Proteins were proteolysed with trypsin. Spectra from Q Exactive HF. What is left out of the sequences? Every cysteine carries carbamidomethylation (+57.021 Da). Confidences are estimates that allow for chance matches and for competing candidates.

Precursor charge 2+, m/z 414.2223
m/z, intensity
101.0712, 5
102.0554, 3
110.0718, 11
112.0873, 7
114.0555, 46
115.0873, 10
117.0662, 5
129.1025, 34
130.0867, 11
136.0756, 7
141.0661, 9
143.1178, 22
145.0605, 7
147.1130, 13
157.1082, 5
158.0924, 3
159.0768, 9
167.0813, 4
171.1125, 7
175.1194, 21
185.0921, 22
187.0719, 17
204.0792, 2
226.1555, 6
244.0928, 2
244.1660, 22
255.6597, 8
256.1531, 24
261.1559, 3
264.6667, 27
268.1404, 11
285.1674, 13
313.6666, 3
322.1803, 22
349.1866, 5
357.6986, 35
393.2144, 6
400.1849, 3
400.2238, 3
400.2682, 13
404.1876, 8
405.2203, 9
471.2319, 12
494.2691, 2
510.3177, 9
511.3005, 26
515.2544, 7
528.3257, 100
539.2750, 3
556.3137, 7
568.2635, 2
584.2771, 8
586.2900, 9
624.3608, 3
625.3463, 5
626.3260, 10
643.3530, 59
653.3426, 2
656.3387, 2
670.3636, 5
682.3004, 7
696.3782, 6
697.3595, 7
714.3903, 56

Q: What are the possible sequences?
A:
1) (ac)-AADQRPK [99%]

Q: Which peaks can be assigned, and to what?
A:
y(1)	147.1130
y(2)	244.1660
y(3)	400.2682
y(4)	528.3257
y(4)²⁺	264.6667
y(5)	643.3530
y(5)²⁺	322.1803
y(6)	714.3903
y(6)²⁺	357.6986
b(1)	114.0555
b(2)	185.0921
b(5)	584.2771
y(1)-H2O	129.1025
y(1)-NH3	130.0867
y(2)-H2O	226.1555
y(4)-H2O	510.3177
y(4)-NH3	511.3005
y(4)-NH3²⁺	256.1531
y(5)-H2O	625.3463
y(5)-NH3	626.3260
y(5)-NH3²⁺	313.6666
y(6)-H2O	696.3782
y(6)-NH3	697.3595
y(6)-NH3²⁺	349.1866
b(2)-H2O	167.0813
prec-H2O²⁺	405.2203
int. AD-CO	159.0768
int. AD	187.0719
int. DQ	244.0928
int. QR	285.1674
int. ADQR	471.2319
imm Q	101.0712
imm R-NH3	112.0873

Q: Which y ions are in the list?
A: y1, y2, y3, y4, y5 and y6.

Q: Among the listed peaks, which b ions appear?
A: b1, b2 and b5.

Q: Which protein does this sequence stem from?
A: 5-phosphohydroxy-L-lysine phospho-lyase (PHYKPL, Q8IUZ5), residues 2 to 8.